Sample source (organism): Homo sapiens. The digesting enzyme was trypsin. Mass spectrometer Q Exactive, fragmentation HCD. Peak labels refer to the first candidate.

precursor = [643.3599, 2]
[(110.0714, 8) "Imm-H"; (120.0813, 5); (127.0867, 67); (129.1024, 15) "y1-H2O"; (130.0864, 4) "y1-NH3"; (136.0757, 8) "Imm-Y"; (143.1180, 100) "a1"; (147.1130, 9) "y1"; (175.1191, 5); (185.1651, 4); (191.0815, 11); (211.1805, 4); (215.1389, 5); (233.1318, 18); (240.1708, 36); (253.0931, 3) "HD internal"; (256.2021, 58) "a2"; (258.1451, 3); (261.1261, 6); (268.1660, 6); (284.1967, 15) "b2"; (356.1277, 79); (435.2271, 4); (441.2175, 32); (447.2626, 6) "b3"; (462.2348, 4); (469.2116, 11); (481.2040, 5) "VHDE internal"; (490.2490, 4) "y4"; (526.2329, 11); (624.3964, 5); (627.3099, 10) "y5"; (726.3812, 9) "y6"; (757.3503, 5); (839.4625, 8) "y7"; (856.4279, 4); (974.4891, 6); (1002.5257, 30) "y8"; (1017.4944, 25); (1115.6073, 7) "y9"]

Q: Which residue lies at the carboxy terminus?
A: K, lysine.

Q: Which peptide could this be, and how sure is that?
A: [Carbamidomethyl]-IIYIVHDEVK
Reliability: 0.85

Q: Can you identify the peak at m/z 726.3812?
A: m/z: 726.3812 | Ion: y6 | Description: the last 6 residues (VHDEVK), charge 1+

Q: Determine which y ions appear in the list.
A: y1, y4, y5, y6, y7, y8 and y9.

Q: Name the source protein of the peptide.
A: Proteasome subunit alpha type-3 (PSMA3, P25788), residues 197 to 206.